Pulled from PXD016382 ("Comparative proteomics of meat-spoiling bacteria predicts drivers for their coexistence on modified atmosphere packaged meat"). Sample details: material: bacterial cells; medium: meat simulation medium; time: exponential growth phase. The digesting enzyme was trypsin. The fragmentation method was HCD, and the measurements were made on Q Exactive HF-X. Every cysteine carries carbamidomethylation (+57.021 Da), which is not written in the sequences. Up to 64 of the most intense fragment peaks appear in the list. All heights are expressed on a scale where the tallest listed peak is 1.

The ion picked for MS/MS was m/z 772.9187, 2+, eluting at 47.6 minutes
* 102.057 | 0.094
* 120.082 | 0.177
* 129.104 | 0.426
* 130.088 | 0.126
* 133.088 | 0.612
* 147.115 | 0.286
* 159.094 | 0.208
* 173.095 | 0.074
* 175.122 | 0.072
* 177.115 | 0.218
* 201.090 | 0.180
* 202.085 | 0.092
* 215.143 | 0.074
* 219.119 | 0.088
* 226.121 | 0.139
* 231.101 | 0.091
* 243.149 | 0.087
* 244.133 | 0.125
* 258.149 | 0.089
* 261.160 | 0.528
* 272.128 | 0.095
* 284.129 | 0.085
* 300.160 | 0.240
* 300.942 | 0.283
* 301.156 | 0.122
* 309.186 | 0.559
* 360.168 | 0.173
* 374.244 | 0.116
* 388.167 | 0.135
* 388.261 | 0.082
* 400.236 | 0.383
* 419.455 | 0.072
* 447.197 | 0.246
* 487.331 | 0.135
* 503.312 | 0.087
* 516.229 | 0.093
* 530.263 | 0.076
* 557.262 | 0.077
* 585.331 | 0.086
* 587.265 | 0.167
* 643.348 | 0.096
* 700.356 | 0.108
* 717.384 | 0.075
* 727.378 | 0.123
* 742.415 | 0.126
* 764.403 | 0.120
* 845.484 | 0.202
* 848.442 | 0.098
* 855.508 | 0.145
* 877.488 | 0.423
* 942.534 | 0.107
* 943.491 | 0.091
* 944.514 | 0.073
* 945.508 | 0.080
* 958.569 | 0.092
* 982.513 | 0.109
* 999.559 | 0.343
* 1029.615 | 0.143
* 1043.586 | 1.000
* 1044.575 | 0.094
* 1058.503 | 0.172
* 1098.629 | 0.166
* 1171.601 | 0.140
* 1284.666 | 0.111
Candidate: SGGWQAIKDDIINK
Confidence: 99%
Molecular formula: C68H109N19O22
Calculated mass: 1543.7995 Da
Mass error: +15.1 ppm
Matched intensity: 32%
Backbone bonds with an ion: 10 of 13
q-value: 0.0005
Annotated peaks:
* 102.057 | 0.094 unknown
* 120.082 | 0.177 unknown
* 129.104 | 0.426 y1-H2O
* 130.088 | 0.126 y1-NH3
* 133.088 | 0.612 unknown
* 147.115 | 0.286 y1
* 159.094 | 0.208 imm W
* 173.095 | 0.074 unknown
* 175.122 | 0.072 unknown
* 177.115 | 0.218 unknown
* 201.090 | 0.180 unknown
* 202.085 | 0.092 b3
* 215.143 | 0.074 unknown
* 219.119 | 0.088 unknown
* 226.121 | 0.139 unknown
* 231.101 | 0.091 unknown
* 243.149 | 0.087 y2-H2O
* 244.133 | 0.125 y2-NH3
* 258.149 | 0.089 unknown
* 261.160 | 0.528 y2
* 272.128 | 0.095 unknown
* 284.129 | 0.085 unknown
* 300.160 | 0.240 unknown
* 300.942 | 0.283 unknown
* 301.156 | 0.122 unknown
* 309.186 | 0.559 unknown
* 360.168 | 0.173 unknown
* 374.244 | 0.116 y3
* 388.167 | 0.135 b4
* 388.261 | 0.082 unknown
* 400.236 | 0.383 unknown
* 419.455 | 0.072 unknown
* 447.197 | 0.246 unknown
* 487.331 | 0.135 y4
* 503.312 | 0.087 unknown
* 516.229 | 0.093 b5
* 530.263 | 0.076 unknown
* 557.262 | 0.077 unknown
* 585.331 | 0.086 y5-NH3
* 587.265 | 0.167 b6
* 643.348 | 0.096 unknown
* 700.356 | 0.108 y6-NH3
* 717.384 | 0.075 y6
* 727.378 | 0.123 unknown
* 742.415 | 0.126 unknown
* 764.403 | 0.120 precursor-NH3++
* 845.484 | 0.202 y7
* 848.442 | 0.098 unknown
* 855.508 | 0.145 unknown
* 877.488 | 0.423 unknown
* 942.534 | 0.107 unknown
* 943.491 | 0.091 unknown
* 944.514 | 0.073 unknown
* 945.508 | 0.080 unknown
* 958.569 | 0.092 y8
* 982.513 | 0.109 unknown
* 999.559 | 0.343 unknown
* 1029.615 | 0.143 y9
* 1043.586 | 1.000 unknown
* 1044.575 | 0.094 unknown
* 1058.503 | 0.172 b10
* 1098.629 | 0.166 unknown
* 1171.601 | 0.140 unknown
* 1284.666 | 0.111 b12